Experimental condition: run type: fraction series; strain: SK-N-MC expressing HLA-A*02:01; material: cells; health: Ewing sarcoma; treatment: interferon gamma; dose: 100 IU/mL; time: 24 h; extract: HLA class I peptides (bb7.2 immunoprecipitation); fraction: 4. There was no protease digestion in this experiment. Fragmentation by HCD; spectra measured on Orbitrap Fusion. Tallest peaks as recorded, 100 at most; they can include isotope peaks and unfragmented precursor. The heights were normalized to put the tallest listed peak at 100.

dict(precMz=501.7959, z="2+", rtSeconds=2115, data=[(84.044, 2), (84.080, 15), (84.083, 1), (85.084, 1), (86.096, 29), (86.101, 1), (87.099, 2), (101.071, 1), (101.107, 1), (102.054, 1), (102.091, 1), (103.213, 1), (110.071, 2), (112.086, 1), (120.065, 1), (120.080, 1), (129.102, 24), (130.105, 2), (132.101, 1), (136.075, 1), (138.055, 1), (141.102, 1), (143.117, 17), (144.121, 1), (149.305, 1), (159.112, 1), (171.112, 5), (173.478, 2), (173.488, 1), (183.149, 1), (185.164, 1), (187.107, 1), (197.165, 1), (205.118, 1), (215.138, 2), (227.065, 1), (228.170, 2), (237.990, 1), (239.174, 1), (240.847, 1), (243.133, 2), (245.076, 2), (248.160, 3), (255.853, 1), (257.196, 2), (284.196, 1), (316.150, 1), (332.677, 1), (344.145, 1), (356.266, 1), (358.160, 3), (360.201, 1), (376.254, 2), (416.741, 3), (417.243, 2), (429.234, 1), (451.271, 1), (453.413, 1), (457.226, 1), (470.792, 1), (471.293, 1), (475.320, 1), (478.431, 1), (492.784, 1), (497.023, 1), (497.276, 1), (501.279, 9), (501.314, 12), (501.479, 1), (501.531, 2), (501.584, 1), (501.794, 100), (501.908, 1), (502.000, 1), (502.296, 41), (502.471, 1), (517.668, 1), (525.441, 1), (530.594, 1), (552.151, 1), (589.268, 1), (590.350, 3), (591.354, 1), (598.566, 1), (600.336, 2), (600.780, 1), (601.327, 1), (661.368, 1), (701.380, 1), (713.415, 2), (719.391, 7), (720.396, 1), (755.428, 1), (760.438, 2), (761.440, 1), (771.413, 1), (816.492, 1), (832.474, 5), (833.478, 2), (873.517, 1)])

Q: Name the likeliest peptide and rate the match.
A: GIIEDVKKT [high, 99%]

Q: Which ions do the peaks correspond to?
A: 501.794 -> p^2 | 502.296 -> p^2 iso1 | 86.096 -> L/I immonium | 143.117 -> a_2 | 84.080 -> K-NH3 immonium | 719.391 -> y_6 | 832.474 -> y_7 | 171.112 -> b_2 | 416.741 -> y_7^2 | 590.350 -> y_5 | 358.160 -> int IED | 248.160 -> y_2 | 243.133 -> int IE | 245.076 -> int ED | 215.138 -> int IE-CO | 833.478 -> y_7 iso1 | 376.254 -> y_3 | 257.196 -> int KK | 417.243 -> y_7^2 iso1 | 87.099 -> L/I immonium iso1 | 84.044 -> E-H2O immonium | 228.170 -> int VK | 701.380 -> y_6-H2O | 102.054 -> y_1-H2O | 284.196 -> b_3 | 475.320 -> y_4 | 720.396 -> y_6 iso1 | 344.145 -> int EDV | 356.266 -> int VKK | 120.065 -> y_1 | 101.107 -> K immonium | 492.784 -> p-H2O^2 | 755.428 -> b_7 | 227.065 -> int ED-H2O | 457.226 -> int IEDV | 591.354 -> y_5 iso1 | 144.121 -> a_2 iso1 | 85.084 -> K-NH3 immonium iso1 | 471.293 -> int DVKK | 360.201 -> y_6^2

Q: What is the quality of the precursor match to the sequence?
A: Against the calculated m/z of 501.7951, the error is +1.5 ppm.